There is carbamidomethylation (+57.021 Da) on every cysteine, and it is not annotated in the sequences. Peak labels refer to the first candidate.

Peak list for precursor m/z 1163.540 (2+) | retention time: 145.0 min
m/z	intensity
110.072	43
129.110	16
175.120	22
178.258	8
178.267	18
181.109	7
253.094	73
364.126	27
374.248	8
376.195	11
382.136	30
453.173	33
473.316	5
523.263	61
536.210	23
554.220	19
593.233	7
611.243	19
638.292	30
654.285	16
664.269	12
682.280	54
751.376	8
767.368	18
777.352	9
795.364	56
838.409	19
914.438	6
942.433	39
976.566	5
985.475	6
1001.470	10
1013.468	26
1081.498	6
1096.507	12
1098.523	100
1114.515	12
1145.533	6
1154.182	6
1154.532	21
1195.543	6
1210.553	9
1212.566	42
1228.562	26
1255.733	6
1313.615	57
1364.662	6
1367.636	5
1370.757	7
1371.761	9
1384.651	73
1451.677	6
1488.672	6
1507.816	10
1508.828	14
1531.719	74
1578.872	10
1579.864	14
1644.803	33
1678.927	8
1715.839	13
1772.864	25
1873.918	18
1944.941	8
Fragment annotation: 110.072 immonium H; 175.120 y1; 253.094 b2; 364.126 b3-H2O; 376.195 y3; 382.136 b3; 453.173 b4; 523.263 y4; 536.210 b5-H2O; 554.220 b5; 593.233 b6-H2O; 611.243 b6; 638.292 y5; 654.285 a7; 664.269 b7-H2O; 682.280 b7; 751.376 y6; 767.368 a8; 777.352 b8-H2O; 795.364 b8; 838.409 y7; 914.438 a9; 942.433 b9; 985.475 a10; 1001.470 y8; 1013.468 b10; 1081.498 y9-NH3; 1096.507 b11-H2O; 1098.523 y9; 1114.515 b11; 1154.532 parent-H2O 2+; 1195.543 y10-NH3; 1210.553 b12-H2O; 1212.566 y10; 1228.562 b12; 1313.615 y11; 1367.636 y12-NH3; 1384.651 y12; 1488.672 b14; 1531.719 y13; 1644.803 y14; 1715.839 y15; 1772.864 y16; 1873.918 y17; 1944.941 y18
Potential peptides:
1) HDEATGALFATNPYSIDFSNR (0.99)
Elemental formula: C102H148N28O35
Calculated mass: 2325.0662 Da
Bond coverage: 18 of 20
Source protein: Beta-1,2-glucan production associated transmembrane protein (ndvB, Q2K345)
Species: Rhizobium etli
Order not fixed by the main ion series: H1-D2, S19-N20

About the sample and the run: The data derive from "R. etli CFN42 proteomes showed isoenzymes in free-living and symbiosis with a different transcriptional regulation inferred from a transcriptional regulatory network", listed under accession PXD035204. The sample derives from Rhizobium etli CFN 42. Sample details: strain: CFN42; material: free-living cells; setting: free-living culture; time: 6 h growth; medium: minimal medium with ammonium chloride and succinate. Peptides were generated by digestion with trypsin. MS instrument: LTQ | fragmentation: HCD.